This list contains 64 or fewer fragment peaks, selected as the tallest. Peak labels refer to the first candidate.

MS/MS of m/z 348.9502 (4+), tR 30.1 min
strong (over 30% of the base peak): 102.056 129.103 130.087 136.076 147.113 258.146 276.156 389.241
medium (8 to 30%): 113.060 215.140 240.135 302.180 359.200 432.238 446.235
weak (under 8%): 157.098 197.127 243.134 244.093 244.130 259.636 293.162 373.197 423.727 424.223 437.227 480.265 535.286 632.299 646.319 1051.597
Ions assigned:
147.113,y1
276.156,y2
389.241,y3
244.130,b2
535.286,b4
446.235,b7^2
129.103,y1-H2O
130.087,y1-NH3
258.146,y2-H2O
259.636,b4-NH3^2
373.197,b6-NH3^2
437.227,b7-H2O^2
215.140,internal EL-CO
243.134,internal EL
244.093,internal NE
102.056,immonium E
136.076,immonium Y
Top hit: KDKYINELLEK
ID confidence: very strong, 99%
Alternative assignments: none
Formula: C63H105N15O20
Matched intensity: 82%
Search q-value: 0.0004
Protein match: PH domain-containing protein DDB_G0275795 (DDB_G0275795, Q1ZXL0)
Taxon: Dictyostelium discoideum
Measured neutral mass: 1391.772 Da
Order not fixed by the main ion series: K1-D2, K3-Y4, I5-E7

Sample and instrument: Taxonomy: Dictyostelium discoideum. Proteins were digested with trypsin. Instrument: Q Exactive; fragmentation: HCD.